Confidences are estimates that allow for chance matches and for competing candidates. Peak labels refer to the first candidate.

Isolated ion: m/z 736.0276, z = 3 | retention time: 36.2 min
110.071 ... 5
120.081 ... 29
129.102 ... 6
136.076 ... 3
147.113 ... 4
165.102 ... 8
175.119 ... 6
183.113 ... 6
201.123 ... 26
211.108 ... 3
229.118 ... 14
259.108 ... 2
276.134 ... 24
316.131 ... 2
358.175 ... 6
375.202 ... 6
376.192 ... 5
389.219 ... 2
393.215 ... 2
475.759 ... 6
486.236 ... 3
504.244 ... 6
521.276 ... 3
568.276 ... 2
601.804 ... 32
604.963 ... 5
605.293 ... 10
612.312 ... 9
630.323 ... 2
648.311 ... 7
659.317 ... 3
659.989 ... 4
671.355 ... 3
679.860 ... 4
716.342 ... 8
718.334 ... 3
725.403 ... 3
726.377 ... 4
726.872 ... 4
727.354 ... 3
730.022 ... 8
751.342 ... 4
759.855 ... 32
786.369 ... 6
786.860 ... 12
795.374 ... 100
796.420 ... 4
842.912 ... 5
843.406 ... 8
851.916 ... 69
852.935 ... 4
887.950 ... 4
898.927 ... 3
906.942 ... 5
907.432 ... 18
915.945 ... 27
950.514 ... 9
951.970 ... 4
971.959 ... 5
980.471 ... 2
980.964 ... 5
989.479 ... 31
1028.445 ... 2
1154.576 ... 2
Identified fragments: [(175.119, "y(1)"), (950.514, "y(8)"), (475.759, "y(8)++"), (601.804, "y(10)++"), (659.317, "y(11)++"), (716.342, "y(12)++"), (759.855, "y(13)++"), (795.374, "y(14)++"), (851.916, "y(15)++"), (915.945, "y(16)++"), (989.479, "y(17)++"), (659.989, "y(17)+++"), (229.118, "b(2)"), (504.244, "b(4)"), (751.342, "y(13)-NH3++"), (786.369, "y(14)-H2O++"), (786.860, "y(14)-NH3++"), (842.912, "y(15)-H2O++"), (843.406, "y(15)-NH3++"), (906.942, "y(16)-H2O++"), (907.432, "y(16)-NH3++"), (980.471, "y(17)-H2O++"), (980.964, "y(17)-NH3++"), (211.108, "b(2)-H2O"), (358.175, "b(3)-H2O"), (486.236, "b(4)-H2O"), (201.123, "a(2)"), (730.022, "prec-H2O+++"), (276.134, "int. FQ"), (375.202, "int. VFQ"), (389.219, "int. FQI"), (110.071, "Imm-H"), (120.081, "Imm-F"), (136.076, "Imm-Y")]
Peptide: EVFQIASNDHDAAINRYSR, secure
PTMs: none; Precursor mass error: +2.1 ppm; Intensity explained: 80%; Bond coverage: 10 of 18; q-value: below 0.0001; Residues whose order the peaks leave open: E1-V2, H10-D11, A12-S18

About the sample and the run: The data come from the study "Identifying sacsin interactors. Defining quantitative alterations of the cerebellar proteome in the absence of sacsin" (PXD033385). Species listed for the study: Homo sapiens and Mus musculus. Experimental condition: strain: C57BL/6; material: cerebellum; genotype: wild type; extract: whole tissue lysate (8 M urea); method: Orbitrap Exploris 480. Proteins were proteolysed with trypsin. The fragmentation method was HCD.